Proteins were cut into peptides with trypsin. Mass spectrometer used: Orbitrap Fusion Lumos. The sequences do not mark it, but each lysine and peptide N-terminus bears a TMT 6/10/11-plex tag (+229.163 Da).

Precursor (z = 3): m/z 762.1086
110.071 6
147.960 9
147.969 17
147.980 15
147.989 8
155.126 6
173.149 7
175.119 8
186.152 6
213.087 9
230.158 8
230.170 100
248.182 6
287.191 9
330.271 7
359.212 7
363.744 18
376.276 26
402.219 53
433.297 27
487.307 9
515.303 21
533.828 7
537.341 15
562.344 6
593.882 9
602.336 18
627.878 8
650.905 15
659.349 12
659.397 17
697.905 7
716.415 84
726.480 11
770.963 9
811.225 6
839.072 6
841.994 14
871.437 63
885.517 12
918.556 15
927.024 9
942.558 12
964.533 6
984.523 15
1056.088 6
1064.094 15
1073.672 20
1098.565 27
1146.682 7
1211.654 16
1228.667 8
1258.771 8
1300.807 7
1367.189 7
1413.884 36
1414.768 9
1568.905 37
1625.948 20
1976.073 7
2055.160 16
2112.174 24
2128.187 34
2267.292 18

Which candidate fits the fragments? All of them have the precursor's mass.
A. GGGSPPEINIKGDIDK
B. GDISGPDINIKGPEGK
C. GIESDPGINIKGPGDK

Option B: GDISGPDINIKGPEGK. Matching b and y ions: 3 for A, 23 for B and 2 for C.

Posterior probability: 0.99
Identified fragments: {"230.170": "cleaved tag", "716.415": "y5", "871.437": "b7", "402.219": "b2", "1568.905": "b11", "1413.884": "y9", "433.297": "y2", "1098.565": "b9", "376.276": "y1", "515.303": "b3", "1073.672": "y6", "602.336": "b4", "659.397": "y4", "1211.654": "b10", "650.905": "y8²⁺", "537.341": "y6²⁺", "984.523": "b8", "841.994": "y12²⁺", "885.517": "y13²⁺", "659.349": "b5", "213.087": "int. PD", "593.882": "y7²⁺", "487.307": "a3", "287.191": "b1", "1300.807": "y8", "562.344": "y3"}